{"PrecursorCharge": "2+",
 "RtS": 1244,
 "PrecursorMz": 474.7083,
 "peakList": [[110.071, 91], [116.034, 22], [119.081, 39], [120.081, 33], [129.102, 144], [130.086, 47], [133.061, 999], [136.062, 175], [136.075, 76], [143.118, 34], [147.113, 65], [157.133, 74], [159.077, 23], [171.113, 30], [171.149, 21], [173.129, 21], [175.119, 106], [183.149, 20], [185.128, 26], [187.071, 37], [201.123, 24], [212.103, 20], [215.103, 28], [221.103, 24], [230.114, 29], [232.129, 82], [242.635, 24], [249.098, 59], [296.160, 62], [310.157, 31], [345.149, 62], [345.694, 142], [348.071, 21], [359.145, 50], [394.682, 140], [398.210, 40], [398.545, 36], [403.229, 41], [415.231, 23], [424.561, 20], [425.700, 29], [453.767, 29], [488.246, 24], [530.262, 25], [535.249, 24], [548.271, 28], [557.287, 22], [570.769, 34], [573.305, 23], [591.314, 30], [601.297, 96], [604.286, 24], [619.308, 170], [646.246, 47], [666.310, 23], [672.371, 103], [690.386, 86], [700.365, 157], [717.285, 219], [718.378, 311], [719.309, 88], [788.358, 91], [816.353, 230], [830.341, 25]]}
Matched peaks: {"y1+": 175.119, "y5+": 604.286, "y6+": 719.309, "b2+": 230.114, "b5+": 646.246, "b6+": 717.285, "y7-NH3+": 830.341, "b2-H2O+": 212.103}
Putative IDs: {"TQDWDAGR": 0.90}
Chemical formula: C39H57N13O15; Matched intensity: 11%; Bond coverage: 5 of 7; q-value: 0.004; Protein: O-succinylhomoserine sulfhydrylase (metZ, P55218); Protein positions: 2-9; Taxon: Pseudomonas aeruginosa; Stretches of unproven order: T1-Q2, W4-D5

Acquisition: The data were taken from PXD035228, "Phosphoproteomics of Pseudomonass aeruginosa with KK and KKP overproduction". The sample derives from Pseudomonas aeruginosa PAO1. Recorded for this sample: strain: PAO1; genotype: overexpression of pfkA-pfkB-pfpC (KKP) from pHERD20T; treatment: L-arabinose induction; medium: LB with ampicillin. Digestion: trypsin. The mass spectrometer used was Q Exactive HF, with HCD as the fragmentation method.